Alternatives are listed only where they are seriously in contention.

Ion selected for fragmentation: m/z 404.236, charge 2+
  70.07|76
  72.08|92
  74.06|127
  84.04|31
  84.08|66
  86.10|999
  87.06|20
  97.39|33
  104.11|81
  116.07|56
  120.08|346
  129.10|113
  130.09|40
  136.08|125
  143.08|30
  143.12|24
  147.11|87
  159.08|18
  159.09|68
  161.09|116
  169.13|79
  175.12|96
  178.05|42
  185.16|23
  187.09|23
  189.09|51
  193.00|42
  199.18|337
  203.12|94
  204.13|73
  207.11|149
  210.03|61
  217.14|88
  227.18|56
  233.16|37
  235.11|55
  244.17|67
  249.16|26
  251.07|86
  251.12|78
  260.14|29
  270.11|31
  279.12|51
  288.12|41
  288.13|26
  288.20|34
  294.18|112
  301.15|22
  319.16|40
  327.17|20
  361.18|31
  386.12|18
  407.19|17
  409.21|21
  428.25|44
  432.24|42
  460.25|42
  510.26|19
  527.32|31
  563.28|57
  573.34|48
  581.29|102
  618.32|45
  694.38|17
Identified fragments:
74.06,imm T
84.08,imm K-NH3
86.10,imm L/I
120.08,imm F
129.10,y1-H2O
130.09,y1-NH3
147.11,y1
199.18,a2
227.18,b2
270.11,internal ATD-H2O
288.12,internal ATD
294.18,y2
409.21,y3
510.26,y4
563.28,y5-H2O
581.29,y5
694.38,y6
Likeliest peptide: LIATDFK
How sure: secure, 98%
Mods: none | Chemical formula: C38H62N8O11 | Monoisotopic mass: 806.4538 Da | Measured neutral mass: 806.457 Da

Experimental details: Peptides were produced with trypsin as the protease. Recorded with HCD fragmentation (instrument: Q Exactive).